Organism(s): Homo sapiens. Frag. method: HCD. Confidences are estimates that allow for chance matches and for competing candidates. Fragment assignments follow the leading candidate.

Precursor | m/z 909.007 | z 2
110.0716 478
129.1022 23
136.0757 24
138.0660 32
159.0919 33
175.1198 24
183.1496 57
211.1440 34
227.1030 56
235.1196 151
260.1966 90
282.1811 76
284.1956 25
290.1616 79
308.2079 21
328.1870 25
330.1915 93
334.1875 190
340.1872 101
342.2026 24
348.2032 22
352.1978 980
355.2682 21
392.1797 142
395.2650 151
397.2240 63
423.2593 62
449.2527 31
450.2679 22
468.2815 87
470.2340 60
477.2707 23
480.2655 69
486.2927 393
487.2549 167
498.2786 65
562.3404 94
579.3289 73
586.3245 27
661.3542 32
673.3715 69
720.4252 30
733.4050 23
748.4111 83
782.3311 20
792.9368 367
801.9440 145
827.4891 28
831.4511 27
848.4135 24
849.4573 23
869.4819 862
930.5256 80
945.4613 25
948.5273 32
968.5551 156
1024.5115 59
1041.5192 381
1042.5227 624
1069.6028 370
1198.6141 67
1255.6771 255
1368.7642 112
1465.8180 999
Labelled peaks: 175.1198 = y1, 487.2549 = y5, 586.3245 = y6, 673.3715 = y7, 869.4819 = y9, 968.5551 = y10, 1069.6028 = y11, 1255.6771 = y12, 1368.7642 = y13, 1465.8180 = y14, 733.4050 = y14^2+, 801.9440 = y15^2+, 352.1978 = b3, 449.2527 = b4, 562.3404 = b5, 748.4111 = b6, 849.4573 = b7, 948.5273 = b8, 470.2340 = y5-NH3, 792.9368 = y15-H2O^2+, 334.1875 = b3-H2O, 831.4511 = b7-H2O, 930.5256 = b8-H2O, 183.1496 = int(PL-CO), 211.1440 = int(PL), 235.1196 = int(HP), 348.2032 = int(LHP), 397.2240 = int(PLW), 110.0716 = imm. H, 159.0919 = imm. W
Proposed peptide: TLHPLWTVPVSVPGGTR
Chance of being right: 99%
Monoisotopic mass: 1815.9996 Da
Matched intensity: 66%
Backbone bonds with an ion: 11 of 16
From protein: Carbonic anhydrase 5A, mitochondrial (CA5A, P35218)
Residues: 47-63
Organism: Homo sapiens